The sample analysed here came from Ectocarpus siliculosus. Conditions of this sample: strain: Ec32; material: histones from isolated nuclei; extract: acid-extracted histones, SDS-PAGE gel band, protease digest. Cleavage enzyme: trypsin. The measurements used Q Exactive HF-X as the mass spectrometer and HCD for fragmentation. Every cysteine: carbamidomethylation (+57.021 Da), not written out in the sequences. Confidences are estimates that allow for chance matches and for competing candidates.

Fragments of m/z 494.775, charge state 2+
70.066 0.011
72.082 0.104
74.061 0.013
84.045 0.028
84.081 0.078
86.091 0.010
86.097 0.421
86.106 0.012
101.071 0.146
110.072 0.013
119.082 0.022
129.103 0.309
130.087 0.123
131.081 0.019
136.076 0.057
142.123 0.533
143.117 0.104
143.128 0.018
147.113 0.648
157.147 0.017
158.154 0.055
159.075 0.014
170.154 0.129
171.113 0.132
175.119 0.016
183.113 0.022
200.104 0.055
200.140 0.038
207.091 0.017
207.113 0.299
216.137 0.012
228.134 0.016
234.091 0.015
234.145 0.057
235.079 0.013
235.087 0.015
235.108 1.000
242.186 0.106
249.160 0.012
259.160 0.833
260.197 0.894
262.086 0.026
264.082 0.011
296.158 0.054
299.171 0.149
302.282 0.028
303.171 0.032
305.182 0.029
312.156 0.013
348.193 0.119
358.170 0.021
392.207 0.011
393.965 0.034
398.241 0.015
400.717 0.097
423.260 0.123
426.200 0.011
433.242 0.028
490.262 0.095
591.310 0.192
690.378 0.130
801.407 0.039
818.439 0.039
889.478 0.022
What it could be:
1) VAQVTGGAASK	0.99
PTMs: none; Calculated mass: 987.5349 Da; Share of listed intensity explained: 35%; Backbone bonds with an ion: 9 of 10; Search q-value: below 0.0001; Protein match: Ribosomal protein L35, isoform CRA_b (Esi_0026_0025, D8LJI2); Position in protein: 33-43; Taxon: Ectocarpus siliculosus; Neutral mass: 987.535 Da; Residues whose order the peaks leave open: G7-A8
Identified fragments:
72.082: Imm-V
74.061: Imm-T
84.045: Imm-Q-NH3
84.081: Imm-K-NH3
101.071: Imm-Q
129.103: y1-H2O
130.087: y1-NH3
143.117: a2
147.113: y1
171.113: b2
200.104: int. GAA
216.137: y2-H2O
234.145: y2
296.158: y7^2
299.171: b3
305.182: y3
398.241: b4
400.717: y9-H2O^2
433.242: y5
490.262: y6
591.310: y7
690.378: y8
801.407: y9-NH3
818.439: y9
889.478: y10